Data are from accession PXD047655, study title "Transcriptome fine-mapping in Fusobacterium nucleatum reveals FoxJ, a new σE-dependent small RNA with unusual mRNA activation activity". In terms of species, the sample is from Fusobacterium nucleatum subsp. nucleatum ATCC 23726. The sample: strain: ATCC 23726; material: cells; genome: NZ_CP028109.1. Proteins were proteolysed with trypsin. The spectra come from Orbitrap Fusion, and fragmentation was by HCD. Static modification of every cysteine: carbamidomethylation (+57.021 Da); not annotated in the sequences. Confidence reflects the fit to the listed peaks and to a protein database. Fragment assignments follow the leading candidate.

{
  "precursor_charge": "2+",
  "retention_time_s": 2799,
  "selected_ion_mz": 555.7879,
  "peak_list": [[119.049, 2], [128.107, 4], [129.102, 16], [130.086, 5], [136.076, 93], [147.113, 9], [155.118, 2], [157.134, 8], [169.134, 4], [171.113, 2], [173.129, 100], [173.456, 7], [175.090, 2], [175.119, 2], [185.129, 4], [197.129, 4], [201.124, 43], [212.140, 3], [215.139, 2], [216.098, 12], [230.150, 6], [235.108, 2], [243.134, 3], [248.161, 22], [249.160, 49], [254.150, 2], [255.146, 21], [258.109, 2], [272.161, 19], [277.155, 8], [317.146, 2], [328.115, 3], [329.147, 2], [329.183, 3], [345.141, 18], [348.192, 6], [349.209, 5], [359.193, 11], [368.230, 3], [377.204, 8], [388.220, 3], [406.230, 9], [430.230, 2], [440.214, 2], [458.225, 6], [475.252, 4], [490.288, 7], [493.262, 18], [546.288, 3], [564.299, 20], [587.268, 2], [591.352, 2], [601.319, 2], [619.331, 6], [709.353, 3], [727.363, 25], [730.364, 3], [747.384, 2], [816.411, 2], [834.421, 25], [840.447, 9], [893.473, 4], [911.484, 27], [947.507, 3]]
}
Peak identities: 136.076 [immonium Y]; 249.160 [a2]; 834.421 [y7]; 248.161 [y2]; 345.141 [int SQE]; 129.102 [y1-H2O]; 359.193 [y3-H2O]; 147.113 [y1]; 277.155 [b2]; 377.204 [y3]; 490.288 [y4]; 458.225 [int LSQE]; 230.150 [y2-H2O]; 619.331 [y5]; 130.086 [y1-NH3]; 730.364 [y6-NH3]; 947.507 [y8]; 329.183 [int LSQ]; 747.384 [y6]; 601.319 [y5-H2O]; 816.411 [y7-H2O]
Top hit: YLSQEIETK (prob. 0.99)
Modifications: none | Chemical formula: C49H79N11O18 | Monoisotopic mass: 1109.5605 Da | From protein: TolC family protein (HMPREF0397_1344, D5RDQ9) | Organism: Fusobacterium nucleatum | Observed mass: 1109.561 Da | Residues the ladder does not order: none
Another precursor seems to contribute: TVALYASGTTK (2+), giving 201.124 [b2]; 272.161 [b3]; 349.209 [y3]; 406.230 [y4]; 493.262 [y5]; 564.299 [y6]; 727.363 [y7]; 840.447 [y8]; 911.484 [y9]